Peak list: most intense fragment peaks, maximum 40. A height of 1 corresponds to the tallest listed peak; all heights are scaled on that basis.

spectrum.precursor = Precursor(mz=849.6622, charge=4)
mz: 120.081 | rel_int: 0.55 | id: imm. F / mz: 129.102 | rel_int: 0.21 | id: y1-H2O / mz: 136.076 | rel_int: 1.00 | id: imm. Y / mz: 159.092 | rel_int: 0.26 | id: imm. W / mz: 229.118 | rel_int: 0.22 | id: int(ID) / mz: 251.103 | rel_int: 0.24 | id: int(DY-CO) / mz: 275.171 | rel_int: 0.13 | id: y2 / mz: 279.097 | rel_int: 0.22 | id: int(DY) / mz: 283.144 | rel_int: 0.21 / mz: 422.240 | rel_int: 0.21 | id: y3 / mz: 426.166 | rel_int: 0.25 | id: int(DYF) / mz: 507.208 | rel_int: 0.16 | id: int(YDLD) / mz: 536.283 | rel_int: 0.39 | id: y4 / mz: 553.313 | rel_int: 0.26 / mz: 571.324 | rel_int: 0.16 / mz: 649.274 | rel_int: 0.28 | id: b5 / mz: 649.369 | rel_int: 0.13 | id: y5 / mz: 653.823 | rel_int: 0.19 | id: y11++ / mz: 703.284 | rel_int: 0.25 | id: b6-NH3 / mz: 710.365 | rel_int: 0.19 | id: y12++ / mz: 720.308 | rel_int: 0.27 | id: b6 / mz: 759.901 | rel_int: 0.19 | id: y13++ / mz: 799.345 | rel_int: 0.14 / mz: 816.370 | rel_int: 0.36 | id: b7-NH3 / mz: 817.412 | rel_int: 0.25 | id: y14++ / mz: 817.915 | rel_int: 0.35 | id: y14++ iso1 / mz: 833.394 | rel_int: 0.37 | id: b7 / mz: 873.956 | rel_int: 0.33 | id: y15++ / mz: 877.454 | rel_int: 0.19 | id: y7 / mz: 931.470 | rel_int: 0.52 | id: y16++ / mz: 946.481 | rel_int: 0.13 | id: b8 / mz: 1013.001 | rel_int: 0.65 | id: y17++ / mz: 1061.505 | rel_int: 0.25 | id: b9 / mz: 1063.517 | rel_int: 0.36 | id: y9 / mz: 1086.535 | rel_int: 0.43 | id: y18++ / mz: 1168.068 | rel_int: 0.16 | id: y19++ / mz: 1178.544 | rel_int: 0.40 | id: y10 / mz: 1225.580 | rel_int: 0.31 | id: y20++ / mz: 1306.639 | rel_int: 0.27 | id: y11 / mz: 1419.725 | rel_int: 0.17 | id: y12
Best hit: NSWNFALIDYFYDLDVLKDGENNINFQK (0.99)
Chemical formula: C157H223N37O48
Monoisotopic mass: 3394.6146 Da
Bonds covered: 20 of 27
Protein's organism: Saccharomyces cerevisiae
Precursor neutral mass: 3394.620 Da
Order not fixed by the main ion series: N1-F5, G20-E21, Q27-K28

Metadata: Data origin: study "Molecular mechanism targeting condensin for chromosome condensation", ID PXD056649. The analysed material came from Saccharomyces cerevisiae. The sample: material: recombinant full-length Sgo1 with condensin holo-complex; treatment: BS3 crosslinking; extract: gel band, GluC then trypsin digest. The sample was digested using trypsin. Measurements were performed with Orbitrap Fusion Lumos as the instrument.